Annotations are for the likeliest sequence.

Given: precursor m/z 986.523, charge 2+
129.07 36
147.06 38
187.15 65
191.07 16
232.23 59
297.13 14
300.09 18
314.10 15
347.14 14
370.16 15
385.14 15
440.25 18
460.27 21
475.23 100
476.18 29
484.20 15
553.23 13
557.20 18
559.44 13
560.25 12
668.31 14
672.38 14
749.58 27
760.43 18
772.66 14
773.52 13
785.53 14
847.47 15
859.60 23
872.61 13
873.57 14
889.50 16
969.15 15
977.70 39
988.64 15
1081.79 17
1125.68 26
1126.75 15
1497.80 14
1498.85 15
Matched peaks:
232.23: y2
347.14: y3
460.27: y4
559.44: y5
672.38: y6
1125.68: y11
1497.80: y15
749.58: y15++
475.23: b5
760.43: b8
847.47: b9
977.70: precursor-H2O++
476.18: b5 13C
1126.75: y11 13C
1498.85: y15 13C
Suggested sequence: SKGSDPSTSPLGSVIVLDGR
Confidence: 90%
Mods: none; Formula: C83H142N24O31; Calculated mass: 1971.0273 Da; Explained intensity: 47%

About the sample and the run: The study's record names Rhizobium sp. Leaf68 and Sphingomonas sp. Leaf257. Digestion enzyme: trypsin. Measured on Orbitrap Fusion (HCD). Low-resolution MS/MS; allow 0.5 m/z on fragment masses.